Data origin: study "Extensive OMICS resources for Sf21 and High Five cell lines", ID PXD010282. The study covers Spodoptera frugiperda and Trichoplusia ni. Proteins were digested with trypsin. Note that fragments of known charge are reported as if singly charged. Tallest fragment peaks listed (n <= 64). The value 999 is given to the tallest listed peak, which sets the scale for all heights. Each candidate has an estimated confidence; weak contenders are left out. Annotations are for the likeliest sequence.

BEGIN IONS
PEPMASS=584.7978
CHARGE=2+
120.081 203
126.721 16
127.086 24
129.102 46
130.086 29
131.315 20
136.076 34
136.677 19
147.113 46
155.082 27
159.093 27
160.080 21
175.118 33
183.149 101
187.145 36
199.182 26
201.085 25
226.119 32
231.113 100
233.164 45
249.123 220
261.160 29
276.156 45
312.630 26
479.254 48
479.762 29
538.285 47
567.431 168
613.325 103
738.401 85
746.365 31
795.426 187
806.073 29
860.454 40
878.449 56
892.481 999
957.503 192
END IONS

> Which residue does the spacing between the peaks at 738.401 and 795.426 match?
Spacing 57.025 -> glycine (G), residue mass 57.021.

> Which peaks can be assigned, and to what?
147.113 y(1) +K; 276.156 y(2) +E; 538.285 y(4) +YV; 738.401 y(6) +SI; 795.426 y(7) +G; 892.481 y(8) +P; 129.102 y(1)-H2O; 130.086 y(1)-NH3; 249.123 a(2); 127.086 int. PG-CO; 155.082 int. PG; 120.081 immonium F; 136.076 immonium Y

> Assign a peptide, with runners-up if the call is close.
* EFPGSIYVEK, 0.99